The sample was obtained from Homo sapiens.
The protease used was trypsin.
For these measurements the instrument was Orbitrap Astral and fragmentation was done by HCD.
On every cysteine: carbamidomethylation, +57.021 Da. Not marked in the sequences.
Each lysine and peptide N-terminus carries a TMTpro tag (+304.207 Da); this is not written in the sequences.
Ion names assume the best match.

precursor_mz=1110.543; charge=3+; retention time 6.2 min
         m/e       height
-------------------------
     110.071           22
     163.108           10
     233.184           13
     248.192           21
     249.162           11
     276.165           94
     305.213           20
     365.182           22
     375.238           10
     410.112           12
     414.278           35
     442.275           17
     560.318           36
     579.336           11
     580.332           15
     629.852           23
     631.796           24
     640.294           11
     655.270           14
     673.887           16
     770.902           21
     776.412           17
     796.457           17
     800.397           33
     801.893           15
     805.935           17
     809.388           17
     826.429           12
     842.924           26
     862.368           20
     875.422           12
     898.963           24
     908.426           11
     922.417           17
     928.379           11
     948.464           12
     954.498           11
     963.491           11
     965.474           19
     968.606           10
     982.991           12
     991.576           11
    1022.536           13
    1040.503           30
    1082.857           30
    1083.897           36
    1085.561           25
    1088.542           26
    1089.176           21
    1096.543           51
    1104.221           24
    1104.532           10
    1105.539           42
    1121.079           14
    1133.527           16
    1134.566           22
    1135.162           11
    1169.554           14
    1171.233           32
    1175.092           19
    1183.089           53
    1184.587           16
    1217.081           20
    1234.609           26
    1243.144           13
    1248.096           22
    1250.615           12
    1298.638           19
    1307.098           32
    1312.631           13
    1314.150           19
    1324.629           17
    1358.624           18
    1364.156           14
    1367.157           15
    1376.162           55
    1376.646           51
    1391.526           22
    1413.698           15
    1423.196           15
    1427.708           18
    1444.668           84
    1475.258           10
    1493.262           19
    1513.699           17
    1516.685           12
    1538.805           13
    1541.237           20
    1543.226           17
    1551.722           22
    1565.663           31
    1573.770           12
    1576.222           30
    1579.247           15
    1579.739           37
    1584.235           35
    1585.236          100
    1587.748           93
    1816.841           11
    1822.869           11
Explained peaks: no assignments
First choice: no confident match
Observed mass: 3328.607 Da